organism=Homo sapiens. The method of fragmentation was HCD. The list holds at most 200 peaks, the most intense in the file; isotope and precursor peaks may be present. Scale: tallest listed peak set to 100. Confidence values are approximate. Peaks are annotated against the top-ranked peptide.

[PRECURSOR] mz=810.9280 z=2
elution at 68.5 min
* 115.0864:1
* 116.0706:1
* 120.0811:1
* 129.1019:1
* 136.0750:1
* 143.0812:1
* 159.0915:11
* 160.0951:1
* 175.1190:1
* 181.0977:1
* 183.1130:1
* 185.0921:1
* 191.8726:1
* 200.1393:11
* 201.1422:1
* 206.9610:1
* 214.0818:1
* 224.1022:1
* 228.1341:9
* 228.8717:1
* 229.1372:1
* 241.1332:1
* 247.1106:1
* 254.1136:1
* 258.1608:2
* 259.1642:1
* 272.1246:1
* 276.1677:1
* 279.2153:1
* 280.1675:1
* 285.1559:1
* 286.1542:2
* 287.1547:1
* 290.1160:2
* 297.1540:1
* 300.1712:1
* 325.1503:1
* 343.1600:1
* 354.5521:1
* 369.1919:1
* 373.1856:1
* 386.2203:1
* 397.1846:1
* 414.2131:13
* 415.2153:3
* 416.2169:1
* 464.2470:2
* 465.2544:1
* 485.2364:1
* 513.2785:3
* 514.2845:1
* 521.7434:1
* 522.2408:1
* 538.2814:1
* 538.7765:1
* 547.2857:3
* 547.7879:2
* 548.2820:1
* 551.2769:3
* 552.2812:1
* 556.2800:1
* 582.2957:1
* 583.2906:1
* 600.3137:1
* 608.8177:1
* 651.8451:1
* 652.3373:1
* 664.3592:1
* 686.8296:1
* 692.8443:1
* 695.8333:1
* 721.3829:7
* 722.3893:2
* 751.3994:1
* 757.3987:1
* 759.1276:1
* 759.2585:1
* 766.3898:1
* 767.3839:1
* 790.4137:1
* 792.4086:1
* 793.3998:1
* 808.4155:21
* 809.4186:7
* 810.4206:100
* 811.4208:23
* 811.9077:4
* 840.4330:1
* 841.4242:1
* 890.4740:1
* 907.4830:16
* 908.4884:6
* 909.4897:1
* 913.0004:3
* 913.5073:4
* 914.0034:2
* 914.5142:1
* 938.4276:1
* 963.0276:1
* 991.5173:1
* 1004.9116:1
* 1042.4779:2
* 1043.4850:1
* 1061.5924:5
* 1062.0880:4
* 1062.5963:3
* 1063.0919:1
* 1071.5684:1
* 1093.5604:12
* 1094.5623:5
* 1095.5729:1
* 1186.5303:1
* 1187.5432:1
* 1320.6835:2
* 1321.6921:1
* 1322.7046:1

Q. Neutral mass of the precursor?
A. 1619.841 Da, where the mass equals 2 times (m/z − 1.00728).

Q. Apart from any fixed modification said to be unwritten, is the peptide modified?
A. Nope.

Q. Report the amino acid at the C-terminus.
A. The residue is arginine (R).

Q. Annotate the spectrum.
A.
| m/z | ion |
|---|---|
| 808.4155 | y(8) |
| 907.4830 | y(9) |
| 414.2131 | int. NLW |
| 1093.5604 | y(10) |
| 200.1393 | int. NL-CO |
| 159.0915 | Imm-W |
| 228.1341 | int. NL |
| 809.4186 | y(8)+i |
| 721.3829 | y(7) |
| 908.4884 | y(9)+i |
| 1094.5623 | y(10)+i |
| 551.2769 | y(5) |
| 547.2857 | y(10)^2 |
| 513.2785 | int. NLWV |
| 415.2153 | int. NLW+i |
| 258.1608 | int. WV-CO |
| 286.1542 | int. WV |
| 1320.6835 | y(12) |
| 464.2470 | y(4) |
| 547.7879 | y(10)^2+i |
| 722.3893 | y(7)+i |
| 1095.5729 | y(10)+2i |
| 909.4897 | y(9)+2i |
| 1321.6921 | y(12)+i |
| 664.3592 | y(6) |
| 175.1190 | y(1) |
| 201.1422 | int. NL-CO+i |
| 229.1372 | int. NL+i |
| 538.7765 | y(10)-NH3^2 |
| 514.2845 | int. NLWV+i |
| 651.8451 | y(12)-H2O^2 |
| 160.0951 | Imm-W+i |
| 1322.7046 | y(12)+2i |
| 373.1856 | int. WVS |
| 276.1677 | y(2) |
| 300.1712 | int. LW |
| 465.2544 | y(4)+i |
| 652.3373 | y(12)-NH3^2 |
| 552.2812 | y(5)+i |
| 538.2814 | y(10)-H2O^2 |
| 287.1547 | int. WV+i |
| 416.2169 | int. NLW+2i |
| 259.1642 | int. WV-CO+i |

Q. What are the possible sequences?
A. SGRNLWVSGLSSTTR
Est. probability: 0.99

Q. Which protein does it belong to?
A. Scaffold attachment factor B2 (SAFB2, Q14151), residues 405 to 419.

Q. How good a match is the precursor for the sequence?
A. Computed m/z 810.9263, giving +2.1 ppm error.